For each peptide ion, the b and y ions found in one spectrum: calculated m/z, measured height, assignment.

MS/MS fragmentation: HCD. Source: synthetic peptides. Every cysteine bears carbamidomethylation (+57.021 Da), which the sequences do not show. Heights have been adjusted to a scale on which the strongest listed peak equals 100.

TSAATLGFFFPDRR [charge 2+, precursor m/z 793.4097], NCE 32
- 175.119|39 <y1+>
- 189.087|7 <b2+>
- 260.124|19 <b3+>
- 331.161|12 <b4+>
- 331.220|100 <y2+>
- 432.209|8 <b5+>
- 446.247|1 <y3+>
- 492.756|3 <y7++>
- 521.267|9 <y8++>
- 543.300|9 <y4+>
- 545.293|4 <b6+>
- 577.809|7 <y9++>
- 602.314|4 <b7+>
- 628.333|9 <y10++>
- 663.851|10 <y11++>
- 690.368|6 <y5+>
- 699.370|15 <y12++>
- 742.886|8 <y13++>
- 749.383|7 <b8+>
- 837.437|5 <y6+>
- 896.451|4 <b9+>
- 984.505|3 <y7+>
- 1041.526|12 <y8+>
- 1043.520|5 <b10+>
- 1154.611|5 <y9+>
- 1255.599|10 <b12+>
- 1326.695|1 <y11+>
- 1411.700|7 <b13+>

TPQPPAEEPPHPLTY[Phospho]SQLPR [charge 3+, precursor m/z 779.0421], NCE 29
- 199.108|7 <b2+>
- 272.172|10 <y2+>
- 327.166|11 <b3+>
- 385.256|1 <y3+>
- 424.219|5 <b4+>
- 577.784|25 <y9++>
- 591.283|5 <b11++>
- 646.313|3 <y10++>
- 694.840|2 <y11++>
- 696.351|2 <b13++>
- 721.352|2 <b7+>
- 743.366|47 <y12++>
- 807.887|2 <y13++>
- 843.376|2 <y6+>
- 850.394|9 <b8+>
- 872.409|4 <y14++>
- 907.927|14 <y15++>
- 944.424|7 <y7+>
- 947.447|5 <b9+>
- 956.454|53 <y16++>
- 1004.980|100 <y17++>
- 1057.508|2 <y8+>
- 1154.561|26 <y9+>
- 1181.559|4 <b11+>
- 1291.620|2 <y10+>
- 1388.672|2 <y11+>
- 1485.725|6 <y12+>

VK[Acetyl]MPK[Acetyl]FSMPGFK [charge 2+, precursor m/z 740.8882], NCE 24
- 147.113|2 <y1+>
- 270.181|74 <b2+>
- 401.222|33 <b3+>
- 448.255|16 <y4+>
- 540.781|24 <y9++>
- 606.301|32 <y10++>
- 666.328|3 <y6+>
- 691.354|6 <y11++>
- 813.396|7 <y7+>
- 815.448|3 <b6+>
- 1080.555|100 <y9+>
- 1211.595|58 <y10+>